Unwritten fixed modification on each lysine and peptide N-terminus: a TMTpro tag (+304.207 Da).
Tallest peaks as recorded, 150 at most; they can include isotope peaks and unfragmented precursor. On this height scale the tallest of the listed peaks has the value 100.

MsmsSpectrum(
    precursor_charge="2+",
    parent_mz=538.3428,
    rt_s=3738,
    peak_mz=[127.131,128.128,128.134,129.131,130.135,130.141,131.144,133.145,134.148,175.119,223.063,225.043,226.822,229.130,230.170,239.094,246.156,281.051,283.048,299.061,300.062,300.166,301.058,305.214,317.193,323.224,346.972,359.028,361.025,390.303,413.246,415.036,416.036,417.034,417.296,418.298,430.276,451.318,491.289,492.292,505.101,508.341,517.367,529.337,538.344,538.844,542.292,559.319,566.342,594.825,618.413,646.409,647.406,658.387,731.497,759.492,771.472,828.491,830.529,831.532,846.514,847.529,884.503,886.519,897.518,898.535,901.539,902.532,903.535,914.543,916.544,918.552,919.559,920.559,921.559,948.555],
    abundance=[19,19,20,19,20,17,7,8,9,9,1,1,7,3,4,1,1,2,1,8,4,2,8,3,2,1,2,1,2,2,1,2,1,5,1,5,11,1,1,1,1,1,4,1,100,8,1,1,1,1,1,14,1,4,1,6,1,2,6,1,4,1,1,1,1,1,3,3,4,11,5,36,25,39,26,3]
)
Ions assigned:
- 175.12: y1 +R
- 246.16: y2 +A
- 317.19: y3 +A
- 430.28: y4 +L
- 559.32: y5 +E
- 658.39: y6 +V
- 418.30: b1 +L
- 517.37: b2 +V
- 646.41: b3 +E
- 759.49: b4 +L
- 830.53: b5 +A
- 229.13: y2-17
- 300.17: y3-17
- 413.25: y4-17
- 542.29: y5-17
- 390.30: a1
- 618.41: a3
- 731.50: a4
- 529.34: parent-18^2
- 538.34: parent^2
- 305.21: whole tag
- 127.13: reporter
- 128.13: reporter
- 128.13: reporter
- 129.13: reporter
- 130.14: reporter
- 130.14: reporter
- 131.14: reporter
- 133.15: reporter
- 134.15: reporter
- 538.84: parent^2 M+1
- 647.41: b3 M+1
- 831.53: b5 M+1
Peptide matches:
1) LVELAAR (firm, 99%)
Formula: C42[13C]7H87N11[15N]2O13
Intensity explained: 59%
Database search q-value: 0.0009
Measured neutral mass: 1074.671 Da
Order taken from the database: none

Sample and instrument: The proteins were cleaved with trypsin. The measurements were made on Orbitrap Fusion Lumos.